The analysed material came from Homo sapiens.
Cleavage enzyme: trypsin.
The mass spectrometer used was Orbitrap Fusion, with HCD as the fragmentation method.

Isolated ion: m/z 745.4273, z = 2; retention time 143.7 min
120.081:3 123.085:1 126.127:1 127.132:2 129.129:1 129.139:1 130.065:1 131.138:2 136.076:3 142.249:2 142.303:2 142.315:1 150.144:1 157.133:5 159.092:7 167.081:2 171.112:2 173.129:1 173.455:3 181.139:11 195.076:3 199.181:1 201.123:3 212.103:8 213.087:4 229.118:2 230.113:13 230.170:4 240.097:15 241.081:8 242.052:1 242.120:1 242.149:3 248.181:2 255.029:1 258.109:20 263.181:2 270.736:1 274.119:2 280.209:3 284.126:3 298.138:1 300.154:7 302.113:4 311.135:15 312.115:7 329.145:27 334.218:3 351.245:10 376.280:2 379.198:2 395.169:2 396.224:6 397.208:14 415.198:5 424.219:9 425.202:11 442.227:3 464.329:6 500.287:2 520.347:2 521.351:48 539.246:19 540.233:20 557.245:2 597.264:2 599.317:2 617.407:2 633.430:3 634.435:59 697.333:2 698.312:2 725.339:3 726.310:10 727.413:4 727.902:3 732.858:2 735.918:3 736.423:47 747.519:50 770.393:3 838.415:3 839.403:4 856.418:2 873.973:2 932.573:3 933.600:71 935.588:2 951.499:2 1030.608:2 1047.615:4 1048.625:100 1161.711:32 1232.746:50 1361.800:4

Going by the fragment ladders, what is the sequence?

The 2+ precursor at m/z 745.4273 corresponds to a neutral mass of 1488.840 Da.

For the y series, read from the C-terminus and start from water plus a proton (19.018):
y1 181.139: +162.121 = R(+6.02)
y2 280.209: +99.070 = V
y3 351.245: +71.036 = A
y4 464.329: +113.084 = L/I
y5 521.351: +57.022 = G
y6 634.435: +113.084 = L/I
y7 747.519: +113.084 = L/I
y8 933.600: +186.081 = W
y9 1048.625: +115.025 = D
y10 1161.711: +113.086 = L/I
y11 1232.746: +71.035 = A
y12 1361.800: +129.054 = E
What is left from the last y ion to MH+: 128.05 = Q

We read the b series from the N-terminus, starting from a proton (1.007):
b2 258.109: +257.102 = a gap that could be A + W, or C(+57.02) + P, or E + Q
b3 329.145: +71.036 = A
b4 442.227: +113.082 = L/I
b ion 856.418: +414.191 = a stretch that the mass alone does not identify

The sequence assigned to this spectrum is QEAIDWLLGLAVR[+6.0201], and its computed mass is 1488.840 Da. Caveat: nothing in these steps tells L from I.

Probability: 0.99
Fragment matches: 159.092 (imm. W), 171.112 (LG internal), 181.139 (y1+), 201.123 (ID-CO internal), 229.118 (ID internal), 230.113 (a2+), 240.097 (b2-H2O+), 241.081 (b2-NH3+), 242.149 (GLA internal), 258.109 (b2+), 263.181 (y2-NH3+), 274.119 (DW-CO internal), 280.209 (y2+), 300.154 (AID internal), 302.113 (DW internal), 311.135 (b3-H2O+), 329.145 (b3+), 334.218 (y3-NH3+), 351.245 (y3+), 415.198 (IDW internal), 424.219 (b4-H2O+), 425.202 (b4-NH3+), 442.227 (b4+), 464.329 (y4+), 521.351 (y5+), 539.246 (b5-H2O+), 540.233 (b5-NH3+), 617.407 (y6-NH3+), 634.435 (y6+), 726.310 (b6-NH3+), 736.423 (parent-H2O++), 747.519 (y7+), 838.415 (b7-H2O+), 856.418 (b7+), 933.600 (y8+), 951.499 (b8-H2O+), 1030.608 (y9-H2O+), 1048.625 (y9+), 1161.711 (y10+), 1232.746 (y11+), 1361.800 (y12+)